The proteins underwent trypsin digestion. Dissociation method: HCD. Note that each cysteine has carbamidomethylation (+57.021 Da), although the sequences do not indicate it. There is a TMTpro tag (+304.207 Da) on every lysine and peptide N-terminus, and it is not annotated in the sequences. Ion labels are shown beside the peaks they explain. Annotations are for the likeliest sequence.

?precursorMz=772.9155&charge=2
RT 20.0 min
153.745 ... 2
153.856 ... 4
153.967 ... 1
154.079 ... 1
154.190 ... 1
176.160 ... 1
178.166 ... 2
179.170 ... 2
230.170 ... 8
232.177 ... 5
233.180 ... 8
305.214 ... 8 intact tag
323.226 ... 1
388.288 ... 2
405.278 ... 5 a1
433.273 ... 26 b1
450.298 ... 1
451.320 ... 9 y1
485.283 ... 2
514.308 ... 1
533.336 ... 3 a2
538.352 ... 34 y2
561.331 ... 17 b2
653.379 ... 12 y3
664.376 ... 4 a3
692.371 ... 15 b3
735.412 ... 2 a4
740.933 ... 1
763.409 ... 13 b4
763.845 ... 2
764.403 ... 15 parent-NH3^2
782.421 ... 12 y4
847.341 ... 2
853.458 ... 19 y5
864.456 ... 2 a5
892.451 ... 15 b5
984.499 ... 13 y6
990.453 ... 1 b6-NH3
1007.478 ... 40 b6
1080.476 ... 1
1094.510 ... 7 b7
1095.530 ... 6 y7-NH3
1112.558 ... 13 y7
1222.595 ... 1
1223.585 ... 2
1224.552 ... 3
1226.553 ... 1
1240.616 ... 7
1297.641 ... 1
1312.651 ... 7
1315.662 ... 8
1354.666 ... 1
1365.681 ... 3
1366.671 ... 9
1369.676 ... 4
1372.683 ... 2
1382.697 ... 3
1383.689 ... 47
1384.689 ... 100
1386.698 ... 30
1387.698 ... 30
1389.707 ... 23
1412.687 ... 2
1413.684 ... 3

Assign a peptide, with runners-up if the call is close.
#1 QQMAEDSK	very high

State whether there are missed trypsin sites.
No, none.

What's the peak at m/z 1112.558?
The m/z 1112.558 peak is y7, meaning the last 7 residues (QMAEDSK), charge 1+.

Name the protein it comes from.
Formin-binding protein 1 (Fnbp1, Q80TY0), residues 180 to 187.